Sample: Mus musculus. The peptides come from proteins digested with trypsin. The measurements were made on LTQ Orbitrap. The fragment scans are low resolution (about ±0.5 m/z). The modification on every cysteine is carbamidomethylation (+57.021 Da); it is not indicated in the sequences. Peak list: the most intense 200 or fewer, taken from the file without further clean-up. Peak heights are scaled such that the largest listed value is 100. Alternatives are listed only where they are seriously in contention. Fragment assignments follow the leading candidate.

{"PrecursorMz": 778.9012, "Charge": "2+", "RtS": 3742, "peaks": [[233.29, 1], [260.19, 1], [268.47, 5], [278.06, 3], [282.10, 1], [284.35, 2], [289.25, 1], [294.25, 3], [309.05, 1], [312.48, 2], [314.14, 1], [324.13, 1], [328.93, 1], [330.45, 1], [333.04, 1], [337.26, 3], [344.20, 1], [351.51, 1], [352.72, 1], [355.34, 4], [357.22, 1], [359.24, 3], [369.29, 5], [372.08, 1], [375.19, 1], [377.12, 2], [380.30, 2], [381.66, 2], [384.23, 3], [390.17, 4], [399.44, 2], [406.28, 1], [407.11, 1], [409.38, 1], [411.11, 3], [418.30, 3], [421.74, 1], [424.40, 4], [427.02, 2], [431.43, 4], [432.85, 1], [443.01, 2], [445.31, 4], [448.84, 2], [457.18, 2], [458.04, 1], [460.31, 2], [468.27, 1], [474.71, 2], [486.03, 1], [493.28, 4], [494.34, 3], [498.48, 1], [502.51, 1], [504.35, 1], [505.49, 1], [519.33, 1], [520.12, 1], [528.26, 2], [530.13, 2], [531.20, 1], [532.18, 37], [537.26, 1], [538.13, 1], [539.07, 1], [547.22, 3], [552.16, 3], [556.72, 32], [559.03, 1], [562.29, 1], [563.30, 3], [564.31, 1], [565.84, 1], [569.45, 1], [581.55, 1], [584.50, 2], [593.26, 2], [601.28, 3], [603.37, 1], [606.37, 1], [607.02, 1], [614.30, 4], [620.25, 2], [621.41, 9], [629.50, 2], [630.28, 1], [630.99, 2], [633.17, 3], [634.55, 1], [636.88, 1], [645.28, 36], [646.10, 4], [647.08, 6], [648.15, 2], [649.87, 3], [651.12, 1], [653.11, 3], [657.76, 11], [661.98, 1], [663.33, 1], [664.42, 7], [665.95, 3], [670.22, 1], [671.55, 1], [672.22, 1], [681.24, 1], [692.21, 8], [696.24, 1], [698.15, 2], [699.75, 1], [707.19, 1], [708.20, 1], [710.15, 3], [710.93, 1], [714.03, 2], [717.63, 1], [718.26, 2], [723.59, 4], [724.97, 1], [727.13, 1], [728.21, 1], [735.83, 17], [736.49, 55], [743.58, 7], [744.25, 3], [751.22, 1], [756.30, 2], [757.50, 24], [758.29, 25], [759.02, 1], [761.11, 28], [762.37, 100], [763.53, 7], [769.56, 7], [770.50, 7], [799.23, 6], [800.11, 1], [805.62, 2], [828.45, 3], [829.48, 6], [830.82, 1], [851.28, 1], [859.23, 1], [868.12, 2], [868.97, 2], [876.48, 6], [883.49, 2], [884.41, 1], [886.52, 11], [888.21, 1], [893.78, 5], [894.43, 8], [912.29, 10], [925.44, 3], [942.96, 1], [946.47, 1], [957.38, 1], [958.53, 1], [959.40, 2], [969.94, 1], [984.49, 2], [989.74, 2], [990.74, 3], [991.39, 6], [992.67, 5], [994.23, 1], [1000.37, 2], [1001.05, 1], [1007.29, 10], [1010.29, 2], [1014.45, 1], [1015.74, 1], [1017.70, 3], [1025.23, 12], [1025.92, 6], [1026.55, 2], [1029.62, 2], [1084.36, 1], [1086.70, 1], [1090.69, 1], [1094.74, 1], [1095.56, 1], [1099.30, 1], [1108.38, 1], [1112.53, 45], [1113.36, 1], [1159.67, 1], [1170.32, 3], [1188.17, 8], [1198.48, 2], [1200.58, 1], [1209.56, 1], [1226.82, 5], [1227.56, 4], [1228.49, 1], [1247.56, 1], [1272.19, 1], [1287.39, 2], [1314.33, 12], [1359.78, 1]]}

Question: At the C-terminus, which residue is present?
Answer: R = arginine.

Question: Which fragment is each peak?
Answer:
532.18 → y4
645.28 → y5 +I
758.29 → y6 +I
886.52 → y8 +GA
1112.53 → y10 +PE
556.72 → y10 2+
1227.56 → y11 +D
657.76 → y12 2+ +S
799.23 → b8
912.29 → b9 +I
1025.23 → b10 +I
427.02 → b4-H2O
653.11 → b6-H2O
710.15 → b7-H2O
894.43 → b9-H2O
1007.29 → b10-H2O
646.10 → y5 isotope
800.11 → b8 isotope
1113.36 → y10 isotope
1228.49 → y11 isotope

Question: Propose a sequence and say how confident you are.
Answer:
1. ELSDPEGAIIYTSR(+6.02) (0.99)

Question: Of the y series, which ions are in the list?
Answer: y4, y5, y6, y8, y10, y11 and y12.

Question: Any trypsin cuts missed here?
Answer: None were missed.

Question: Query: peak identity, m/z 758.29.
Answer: Assignment for m/z 758.29: y6, i.e. the last 6 residues (IIYTSR), charge 1+.